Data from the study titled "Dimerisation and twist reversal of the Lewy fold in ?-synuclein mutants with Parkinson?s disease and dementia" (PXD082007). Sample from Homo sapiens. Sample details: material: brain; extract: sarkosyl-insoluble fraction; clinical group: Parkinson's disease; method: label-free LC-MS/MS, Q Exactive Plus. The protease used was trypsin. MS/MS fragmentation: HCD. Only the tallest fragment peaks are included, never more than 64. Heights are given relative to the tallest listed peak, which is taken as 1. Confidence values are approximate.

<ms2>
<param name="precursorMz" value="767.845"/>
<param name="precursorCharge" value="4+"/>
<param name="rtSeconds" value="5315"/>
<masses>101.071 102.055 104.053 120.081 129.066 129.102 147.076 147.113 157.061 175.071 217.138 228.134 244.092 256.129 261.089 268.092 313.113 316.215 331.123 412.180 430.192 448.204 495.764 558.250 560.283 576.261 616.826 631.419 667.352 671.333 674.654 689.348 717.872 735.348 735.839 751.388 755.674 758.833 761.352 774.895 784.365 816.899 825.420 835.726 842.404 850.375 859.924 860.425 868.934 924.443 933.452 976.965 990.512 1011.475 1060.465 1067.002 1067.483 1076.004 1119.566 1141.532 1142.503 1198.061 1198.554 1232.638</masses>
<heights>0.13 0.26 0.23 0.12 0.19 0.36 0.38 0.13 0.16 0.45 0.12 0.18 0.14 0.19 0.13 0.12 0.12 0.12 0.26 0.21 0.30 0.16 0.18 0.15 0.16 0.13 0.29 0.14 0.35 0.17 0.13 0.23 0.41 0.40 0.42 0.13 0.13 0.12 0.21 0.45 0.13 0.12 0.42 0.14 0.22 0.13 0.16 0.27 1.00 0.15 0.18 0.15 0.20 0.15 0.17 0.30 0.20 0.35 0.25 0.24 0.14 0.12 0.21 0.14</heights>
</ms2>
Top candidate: SSSSVQLMES[+79.9663]SESTNTTIEDEDTKVRK (0.80) / SSSSVQLMESS[+79.9663]ESTNTTIEDEDTKVRK (0.15)
Positional isomers that this scan does not fully resolve.
Neutral mass: 3067.351 Da
Assigned peaks under the best match:
  868.934 y15(2+)
  774.895 y13(2+)
  175.071 b2
  825.420 y14(2+)
  717.872 y12(2+)
  147.076 a2
  129.102 y1-H2O
  667.352 y11(2+)
  1076.004 y19-H3PO4(2+)
  430.192 b5-H2O
  616.826 y10(2+)
  860.425 y15-NH3(2+)
  331.123 b4-H2O
  102.055 immonium E
  1119.566 y9
  1141.532 y20-H3PO4(2+)
  689.348 b7
  104.053 immonium M
  1198.554 y21-H3PO4(2+) 13C
  990.512 y8
  228.134 int VQ
  933.452 y16(2+)
  495.764 y8(2+)
  671.333 b7-H2O
  1060.465 y18(2+)
  859.924 y15-H2O(2+)
  157.061 b2-H2O
  560.283 y9(2+)
  448.204 b5
  1011.475 y18-H3PO4(2+)
  558.250 b6-H2O
  976.965 y17(2+)
  924.443 y16-H2O(2+)
  631.419 y5
  1232.638 y10
  244.092 b3-H2O
  576.261 b6
  147.113 y1
  101.071 immonium Q
  261.089 int ME
  1198.061 y21-H3PO4(2+)
  316.215 y5(2+)
  816.899 y14-NH3(2+)